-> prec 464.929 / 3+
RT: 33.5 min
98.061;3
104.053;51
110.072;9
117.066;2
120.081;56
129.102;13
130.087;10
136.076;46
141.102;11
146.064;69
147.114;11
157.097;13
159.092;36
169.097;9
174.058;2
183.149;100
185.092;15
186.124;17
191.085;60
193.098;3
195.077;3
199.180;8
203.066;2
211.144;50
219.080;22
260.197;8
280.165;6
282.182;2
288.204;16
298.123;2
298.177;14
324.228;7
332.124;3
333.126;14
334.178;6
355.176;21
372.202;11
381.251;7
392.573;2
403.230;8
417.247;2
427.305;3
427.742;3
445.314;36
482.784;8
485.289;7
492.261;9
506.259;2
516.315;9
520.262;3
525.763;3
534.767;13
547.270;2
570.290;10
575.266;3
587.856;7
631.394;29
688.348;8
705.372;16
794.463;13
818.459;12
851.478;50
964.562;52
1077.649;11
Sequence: MSPILGYWK[Carbamidomethyl]IK (probable)
Modified residues: carbamidomethylation on K9; Molecular formula: C67H105N15O15S; Bond coverage: 9 of 10; Protein: Glutathione S-transferase class-mu 26 kDa isozyme (P08515); Location: 1-11; Species: Schistosoma japonicum; Observed mass: 1391.765 Da
Fragment annotation:
147.114: y1
260.197: y2
445.314: y3
631.394: y4
794.463: y5
851.478: y6
964.562: y7
482.784: y7^2
1077.649: y8
587.856: y9^2
219.080: b2
129.102: y1-H2O
130.087: y1-NH3
427.305: y3-H2O
298.123: b3-H2O
191.085: a2
157.097: int SP-CO
183.149: int PI-CO
185.092: int SP
211.144: int PI
280.165: int SPI-H2O
298.177: int SPI
324.228: int PIL
334.178: int LGY
372.202: int WK[Carbamidomethyl]
381.251: int PILG
485.289: int WK[Carbamidomethyl]I
104.053: imm(M)
136.076: imm(Y)
159.092: imm(W)

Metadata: Source species: Homo sapiens. Conditions of this sample: material: cell lysate GST pull-down; extract: GST affinity purification, tryptic peptides. The peptides come from proteins digested with trypsin. MS2 spectra: HCD, acquired on Q Exactive.